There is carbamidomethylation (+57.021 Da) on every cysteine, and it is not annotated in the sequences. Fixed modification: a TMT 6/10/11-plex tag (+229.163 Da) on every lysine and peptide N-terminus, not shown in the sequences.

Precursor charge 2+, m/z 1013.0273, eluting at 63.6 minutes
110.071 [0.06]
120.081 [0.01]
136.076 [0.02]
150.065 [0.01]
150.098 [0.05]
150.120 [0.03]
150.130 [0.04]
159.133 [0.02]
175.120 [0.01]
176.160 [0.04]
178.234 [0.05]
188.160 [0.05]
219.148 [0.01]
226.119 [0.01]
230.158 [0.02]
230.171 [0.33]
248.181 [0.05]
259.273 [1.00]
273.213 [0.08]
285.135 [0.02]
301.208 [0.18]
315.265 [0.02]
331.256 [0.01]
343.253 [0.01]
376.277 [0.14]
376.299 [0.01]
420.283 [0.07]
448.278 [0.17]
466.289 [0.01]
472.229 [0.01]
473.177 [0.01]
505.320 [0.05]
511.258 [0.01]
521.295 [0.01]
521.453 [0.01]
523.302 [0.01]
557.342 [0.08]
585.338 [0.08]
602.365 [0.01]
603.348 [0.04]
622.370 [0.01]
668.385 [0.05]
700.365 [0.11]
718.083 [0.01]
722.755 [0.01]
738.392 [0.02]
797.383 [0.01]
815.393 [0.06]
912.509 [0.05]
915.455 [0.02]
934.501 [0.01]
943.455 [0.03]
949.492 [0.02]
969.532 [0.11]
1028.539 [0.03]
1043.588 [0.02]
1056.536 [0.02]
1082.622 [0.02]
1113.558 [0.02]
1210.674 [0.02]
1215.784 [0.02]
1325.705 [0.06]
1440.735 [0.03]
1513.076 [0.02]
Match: AFHN(+0.98)DQLGPFYEK, almost certain, 99%
Modifications: deamidation on N4 | Elemental formula: C89[13C]8H139N19[15N]2O26 | Precursor mass error: -0.4 ppm | Explained intensity: 53% | Backbone bonds with an ion: 11 of 12 | Protein match: Ornithine aminotransferase (rocD, P38021) | Taxon: Bacillus subtilis | Neutral mass: 2024.040 Da | Residues the ladder does not order: P9-F10
What each peak is: 376.277 is y1 | 505.320 is y2 | 668.385 is y3 | 912.509 is y5 | 969.532 is y6 | 1082.622 is y7 | 1210.674 is y8 | 1325.705 is y9 | 1440.735 is y10 | 301.208 is b1 | 448.278 is b2 | 585.338 is b3 | 700.365 is b4 | 815.393 is b5 | 943.455 is b6 | 472.229 is b6++ | 1056.536 is b7 | 1113.558 is b8 | 797.383 is b5-H2O | 273.213 is a1 | 420.283 is a2 | 557.342 is a3 | 915.455 is a6 | 1028.539 is a7 | 285.135 is FH internal | 110.071 is immonium H | 120.081 is immonium F | 136.076 is immonium Y | 230.171 is intact tag

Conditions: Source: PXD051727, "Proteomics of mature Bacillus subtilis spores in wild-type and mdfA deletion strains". Origin (species): Bacillus subtilis PY79. Digestion: trypsin. Data acquired on Orbitrap Fusion.